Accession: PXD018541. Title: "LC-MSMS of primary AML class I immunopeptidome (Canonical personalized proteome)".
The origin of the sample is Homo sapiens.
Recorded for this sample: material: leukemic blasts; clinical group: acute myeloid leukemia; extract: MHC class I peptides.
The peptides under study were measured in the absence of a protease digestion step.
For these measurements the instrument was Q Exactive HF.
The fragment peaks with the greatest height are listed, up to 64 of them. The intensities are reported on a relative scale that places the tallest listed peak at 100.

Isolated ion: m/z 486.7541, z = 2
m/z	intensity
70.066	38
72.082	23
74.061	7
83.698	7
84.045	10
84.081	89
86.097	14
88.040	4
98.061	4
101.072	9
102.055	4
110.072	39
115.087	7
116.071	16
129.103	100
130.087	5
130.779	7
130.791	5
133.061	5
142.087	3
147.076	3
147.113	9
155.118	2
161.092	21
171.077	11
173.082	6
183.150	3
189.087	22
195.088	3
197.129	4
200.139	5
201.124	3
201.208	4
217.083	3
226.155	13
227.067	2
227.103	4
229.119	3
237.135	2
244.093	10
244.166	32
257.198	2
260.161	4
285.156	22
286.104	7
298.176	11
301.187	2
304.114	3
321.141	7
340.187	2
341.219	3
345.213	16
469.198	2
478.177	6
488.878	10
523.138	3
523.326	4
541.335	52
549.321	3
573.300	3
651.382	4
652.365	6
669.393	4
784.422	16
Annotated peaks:
70.066  imm P
72.082  imm V
74.061  imm T
84.045  imm Q-NH3
84.081  imm K-NH3
88.040  imm D
101.072  imm Q
129.103  y1-H2O
130.087  y1-NH3
147.113  y1
161.092  a2
171.077  b2-H2O
189.087  b2
226.155  y2-H2O
244.166  y2
286.104  b3-H2O
298.176  internal PVT
304.114  b3
345.213  y3
523.326  y5-H2O
541.335  y5
651.382  y6-H2O
652.365  y6-NH3
669.393  y6
784.422  y7
Proposed sequence: STDQPVTPK, probability 99%
Mods: none
Precursor mass error: +1.3 ppm
Share of listed intensity explained: 68%
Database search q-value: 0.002
Protein match: Mediator of DNA damage checkpoint protein 1 (MDC1, Q14676)
Measured neutral mass: 971.494 Da